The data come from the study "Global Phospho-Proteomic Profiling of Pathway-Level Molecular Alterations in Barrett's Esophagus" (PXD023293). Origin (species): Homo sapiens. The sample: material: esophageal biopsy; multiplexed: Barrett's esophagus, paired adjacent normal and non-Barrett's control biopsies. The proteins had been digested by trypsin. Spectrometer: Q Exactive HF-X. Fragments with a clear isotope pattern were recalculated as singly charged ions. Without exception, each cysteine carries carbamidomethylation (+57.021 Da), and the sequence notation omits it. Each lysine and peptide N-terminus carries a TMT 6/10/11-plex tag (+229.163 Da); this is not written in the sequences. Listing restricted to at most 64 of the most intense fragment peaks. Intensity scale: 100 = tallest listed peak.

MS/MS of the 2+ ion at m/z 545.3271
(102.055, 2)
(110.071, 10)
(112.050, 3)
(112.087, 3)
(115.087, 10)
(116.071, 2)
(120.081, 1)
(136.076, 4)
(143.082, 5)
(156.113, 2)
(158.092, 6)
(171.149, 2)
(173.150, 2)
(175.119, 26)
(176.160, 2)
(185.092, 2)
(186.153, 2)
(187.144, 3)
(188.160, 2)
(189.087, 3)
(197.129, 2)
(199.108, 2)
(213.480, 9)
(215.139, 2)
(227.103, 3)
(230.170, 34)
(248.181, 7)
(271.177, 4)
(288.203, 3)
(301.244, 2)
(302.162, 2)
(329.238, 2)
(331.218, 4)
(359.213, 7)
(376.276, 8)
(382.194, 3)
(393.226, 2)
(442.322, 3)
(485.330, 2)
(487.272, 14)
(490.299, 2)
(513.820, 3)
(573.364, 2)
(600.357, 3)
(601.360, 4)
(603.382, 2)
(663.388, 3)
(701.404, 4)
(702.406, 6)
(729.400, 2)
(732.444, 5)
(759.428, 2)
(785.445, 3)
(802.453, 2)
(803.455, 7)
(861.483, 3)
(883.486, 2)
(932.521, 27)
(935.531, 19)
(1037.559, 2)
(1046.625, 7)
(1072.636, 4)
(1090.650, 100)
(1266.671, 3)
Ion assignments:
175.119  y1 +R
288.203  y2 +L
490.299  y4 +TT
603.382  y5 +I
359.213  b1 +E
487.272  b2 +Q
600.357  b3 +I
701.404  b4 +T
802.453  b5 +T
158.092  y1-NH3
271.177  y2-NH3
331.218  a1
102.055  imm E
112.087  imm R-NH3
230.170  whole tag
Candidate peptides:
1. EQITTLR	0.98
Bonds covered: 6 of 6; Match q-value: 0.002; Organism: Homo sapiens; Neutral mass: 1088.640 Da